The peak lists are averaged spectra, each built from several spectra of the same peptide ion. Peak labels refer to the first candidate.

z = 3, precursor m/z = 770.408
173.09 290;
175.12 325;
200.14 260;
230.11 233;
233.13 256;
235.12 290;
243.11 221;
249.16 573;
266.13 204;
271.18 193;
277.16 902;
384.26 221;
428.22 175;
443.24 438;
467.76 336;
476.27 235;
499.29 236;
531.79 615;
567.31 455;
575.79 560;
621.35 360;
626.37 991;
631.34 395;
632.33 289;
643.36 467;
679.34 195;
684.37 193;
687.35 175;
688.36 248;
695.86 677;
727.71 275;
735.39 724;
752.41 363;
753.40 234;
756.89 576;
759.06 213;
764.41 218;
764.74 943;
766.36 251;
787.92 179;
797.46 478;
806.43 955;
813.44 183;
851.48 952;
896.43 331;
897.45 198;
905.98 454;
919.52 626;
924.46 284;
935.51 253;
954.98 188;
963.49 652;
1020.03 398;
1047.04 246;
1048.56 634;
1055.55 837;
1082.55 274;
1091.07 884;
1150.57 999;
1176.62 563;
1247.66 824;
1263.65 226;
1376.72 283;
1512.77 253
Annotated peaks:
- 200.14: b2
- 243.11: internal ANG
- 266.13: internal HQ
- 271.18: b3
- 384.26: b4
- 428.22: internal ELAN
- 467.76: b9++
- 499.29: b5
- 531.79: b10++
- 567.31: b11++
- 621.35: y5
- 631.34: b12++
- 684.37: b7
- 687.35: b13-NH3++
- 688.36: y12++
- 695.86: b13++
- 727.71: y20+++
- 735.39: y6
- 752.41: b14++
- 756.89: y13++
- 764.41: prec-H2O+++
- 764.74: prec-NH3+++
- 787.92: b15++
- 797.46: b8
- 806.43: y7
- 813.44: y14++
- 905.98: y16++
- 919.52: y8
- 954.98: y17-NH3++
- 963.49: y17++
- 1020.03: y18++
- 1047.04: y19-NH3++
- 1048.56: y9
- 1055.55: y19++
- 1082.55: y20-NH3++
- 1091.07: y20++
- 1176.62: y10
- 1247.66: y11
- 1512.77: y13
Candidate sequences:
* KAAIDNAIHQAQELANGFNRK: 99%
Modified residues: none
Monoisotopic mass: 2308.2036 Da
Cleavages seen: 15 of 20

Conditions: Organism of origin: Escherichia coli. Dissociation method: HCD.